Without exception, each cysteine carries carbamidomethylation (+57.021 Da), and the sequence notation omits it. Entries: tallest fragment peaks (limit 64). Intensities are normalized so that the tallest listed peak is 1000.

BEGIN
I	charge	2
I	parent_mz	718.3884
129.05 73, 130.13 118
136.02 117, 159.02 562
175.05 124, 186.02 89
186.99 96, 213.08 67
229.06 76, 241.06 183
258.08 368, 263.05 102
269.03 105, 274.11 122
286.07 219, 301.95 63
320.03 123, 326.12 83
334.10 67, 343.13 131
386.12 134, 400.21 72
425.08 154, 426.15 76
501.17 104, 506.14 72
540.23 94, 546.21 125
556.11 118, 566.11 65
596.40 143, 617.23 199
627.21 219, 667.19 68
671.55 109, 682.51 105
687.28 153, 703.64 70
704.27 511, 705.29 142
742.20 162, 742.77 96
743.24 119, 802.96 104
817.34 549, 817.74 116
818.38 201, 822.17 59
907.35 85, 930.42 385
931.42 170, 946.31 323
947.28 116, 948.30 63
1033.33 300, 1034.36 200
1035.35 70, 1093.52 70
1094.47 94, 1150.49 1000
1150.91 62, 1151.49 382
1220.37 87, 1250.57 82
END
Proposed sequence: WVGYLLSAENKR (prob. 0.99)
Molecular formula: C66H102N18O18 | Monoisotopic mass: 1434.7619 Da | Explained intensity: 42% | Backbone bonds with an ion: 8 of 11 | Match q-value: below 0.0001 | Protein: dTDP-4-dehydrorhamnose 3,5-epimerase (Tery_1346, Q116B4) | Protein's organism: Trichodesmium erythraeum | Neutral mass: 1434.762 Da
Peaks accounted for: 1150.49 = y10 | 817.34 = y7 | 704.27 = y6 | 930.42 = y8 | 258.08 = a2 | 286.07 = b2 | 617.23 = y5 | 931.42 = y8 13C | 687.28 = y6-NH3 | 705.29 = y6 13C | 343.13 = b3 | 546.21 = y4 | 175.05 = y1 | 136.02 = Imm-Y | 269.03 = b2-NH3 | 506.14 = b4 | 1093.52 = y9

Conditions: Organism: Trichodesmium erythraeum IMS101. Enzymatic digestion was performed using trypsin. Mass spectrometer used: Orbitrap Fusion. Fragments were measured at unit resolution, so match them within 0.5 m/z.